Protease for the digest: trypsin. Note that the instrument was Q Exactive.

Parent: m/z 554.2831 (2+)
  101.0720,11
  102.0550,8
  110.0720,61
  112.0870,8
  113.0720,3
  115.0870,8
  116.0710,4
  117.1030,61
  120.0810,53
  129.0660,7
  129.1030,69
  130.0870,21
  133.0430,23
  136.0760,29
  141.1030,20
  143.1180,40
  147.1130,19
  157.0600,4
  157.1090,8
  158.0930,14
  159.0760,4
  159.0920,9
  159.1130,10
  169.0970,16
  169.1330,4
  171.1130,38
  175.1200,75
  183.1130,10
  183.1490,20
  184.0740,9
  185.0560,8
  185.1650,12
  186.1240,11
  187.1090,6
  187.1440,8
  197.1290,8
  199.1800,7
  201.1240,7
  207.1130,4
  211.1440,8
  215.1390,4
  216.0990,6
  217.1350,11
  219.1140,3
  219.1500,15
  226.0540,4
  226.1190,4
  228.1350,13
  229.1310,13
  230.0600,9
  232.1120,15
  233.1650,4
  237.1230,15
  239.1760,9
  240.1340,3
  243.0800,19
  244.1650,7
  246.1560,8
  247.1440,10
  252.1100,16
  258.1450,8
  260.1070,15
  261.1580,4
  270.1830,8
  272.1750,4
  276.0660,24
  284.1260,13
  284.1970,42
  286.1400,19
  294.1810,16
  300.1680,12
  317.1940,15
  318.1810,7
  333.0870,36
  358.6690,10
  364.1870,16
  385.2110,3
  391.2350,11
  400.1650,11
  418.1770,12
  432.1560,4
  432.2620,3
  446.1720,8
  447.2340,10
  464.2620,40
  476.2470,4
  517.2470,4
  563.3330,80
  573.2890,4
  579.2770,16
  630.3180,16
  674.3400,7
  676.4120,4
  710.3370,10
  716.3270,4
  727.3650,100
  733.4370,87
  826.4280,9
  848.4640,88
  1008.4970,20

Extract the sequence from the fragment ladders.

For the precursor at m/z 554.2831 in charge state 2+, the neutral mass is 1106.552 Da.

y series, read from the C-terminus, beginning at water plus a proton (19.018):
y1 175.1200: +156.1022 = R
y2 246.1560: +71.0360 = A
y3 317.1940: +71.0380 = A
y4 464.2620: +147.0680 = F
y5 563.3330: +99.0710 = V
y6 676.4120: +113.0790 = L/I
y7 733.4370: +57.0250 = G
y8 848.4640: +115.0270 = D
y9 1008.4970: +160.0330 = C(+57.02)
How far from the last y ion to MH+? 99.06 = V

Beginning at a proton (1.007), read the b ions from the N-terminus:
b2 260.1070: +259.0997 = a gap (could be C(+57.02) + V, or M + Q, in either order)
b4 432.1560: +172.0490 = a gap (could be D + G, in either order)

Calculated mass 1106.554 Da; matched peptide VC[+57.0215]DGIVFAAR. Telling L from I takes more than these masses.

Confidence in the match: 99%
Ion assignments:
mz,ion
175.12,y1 +R
246.16,y2 +A
317.19,y3 +A
464.26,y4 +F
563.33,y5 +V
676.41,y6 +I
733.44,y7 +G
848.46,y8 +D
1008.50,y9 +C[+57.0215]
260.11,b2 +VC[+57.0215]
432.16,b4 +DG
157.11,y1-H2O
158.09,y1-NH3
229.13,y2-NH3
300.17,y3-NH3
447.23,y4-NH3
232.11,a2
270.18,int GIV
286.14,int DGI
318.18,int VFA
333.09,int C[+57.0215]DG
385.21,int DGIV
446.17,int C[+57.0215]DGI
112.09,imm(R-NH3)
120.08,imm(F)
133.04,imm(C(cam))